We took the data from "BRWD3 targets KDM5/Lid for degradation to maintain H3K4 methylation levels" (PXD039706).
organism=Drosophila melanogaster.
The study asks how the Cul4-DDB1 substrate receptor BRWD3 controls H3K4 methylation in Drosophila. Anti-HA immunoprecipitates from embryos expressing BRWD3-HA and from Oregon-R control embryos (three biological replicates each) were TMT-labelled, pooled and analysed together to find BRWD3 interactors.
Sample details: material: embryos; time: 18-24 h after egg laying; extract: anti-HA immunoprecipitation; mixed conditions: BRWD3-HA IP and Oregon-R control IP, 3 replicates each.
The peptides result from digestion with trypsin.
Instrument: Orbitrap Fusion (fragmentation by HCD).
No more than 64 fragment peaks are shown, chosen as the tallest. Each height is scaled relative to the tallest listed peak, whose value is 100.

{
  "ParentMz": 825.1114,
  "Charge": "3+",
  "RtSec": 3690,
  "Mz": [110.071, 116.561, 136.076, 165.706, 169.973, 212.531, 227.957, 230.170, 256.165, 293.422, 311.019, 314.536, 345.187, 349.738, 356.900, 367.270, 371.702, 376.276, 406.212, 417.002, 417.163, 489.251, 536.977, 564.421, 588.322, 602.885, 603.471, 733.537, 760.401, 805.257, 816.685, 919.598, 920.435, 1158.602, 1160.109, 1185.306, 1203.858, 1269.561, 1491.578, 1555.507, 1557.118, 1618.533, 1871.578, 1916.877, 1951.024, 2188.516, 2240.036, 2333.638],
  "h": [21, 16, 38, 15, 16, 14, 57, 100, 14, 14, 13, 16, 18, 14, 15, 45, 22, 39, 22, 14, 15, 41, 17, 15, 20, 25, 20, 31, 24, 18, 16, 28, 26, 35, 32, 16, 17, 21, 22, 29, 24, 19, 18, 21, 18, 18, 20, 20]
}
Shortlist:
1. (+229.16)-SGDVATC(+57.02)YADATLADK(+229.16)K(+229.16)	99%
Calculated mass: 2472.3139 Da; Matched intensity: 38%; Bonds covered: 8 of 16; Species: Drosophila melanogaster; Neutral mass: 2472.312 Da; Residues the ladder does not order: S1-D3, A5-T6, Y8-D10, A11-L13, A14-D15
Peaks accounted for: [(136.076, "imm Y"), (230.170, "tag ion"), (367.270, "y2^2"), (376.276, "y1"), (489.251, "b3"), (588.322, "b4"), (602.885, "y7^2"), (733.537, "y2"), (760.401, "b6"), (919.598, "y4"), (920.435, "b7"), (1269.561, "b10")]